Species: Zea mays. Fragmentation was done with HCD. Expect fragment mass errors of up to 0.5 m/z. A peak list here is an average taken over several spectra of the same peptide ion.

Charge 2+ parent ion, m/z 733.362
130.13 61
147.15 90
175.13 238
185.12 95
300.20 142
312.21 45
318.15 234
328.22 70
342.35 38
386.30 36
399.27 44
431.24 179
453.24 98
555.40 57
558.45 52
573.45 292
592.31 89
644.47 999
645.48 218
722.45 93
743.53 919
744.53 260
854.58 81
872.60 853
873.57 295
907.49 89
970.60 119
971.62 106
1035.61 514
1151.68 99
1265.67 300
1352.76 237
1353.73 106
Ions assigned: [(175.13, "y1+"), (328.22, "y3-NH3+"), (431.24, "b4+"), (555.40, "y5-H2O+"), (573.45, "y5+"), (644.47, "y6+"), (645.48, "y6+ M+1"), (743.53, "y7+"), (744.53, "y7+ M+1"), (854.58, "y8-H2O+"), (872.60, "y8+"), (873.57, "y8+ M+1"), (1035.61, "y9+"), (1265.67, "y11+"), (1352.76, "y12+"), (1353.73, "y12+ M+1")]
Best match: LSDDYEVAEVLGR - firm, 99%
Modified residues: none
Molecular formula: C63H100N16O24
Calculated mass: 1464.7096 Da
Matched intensity: 79%
Order taken from the database: E9-G12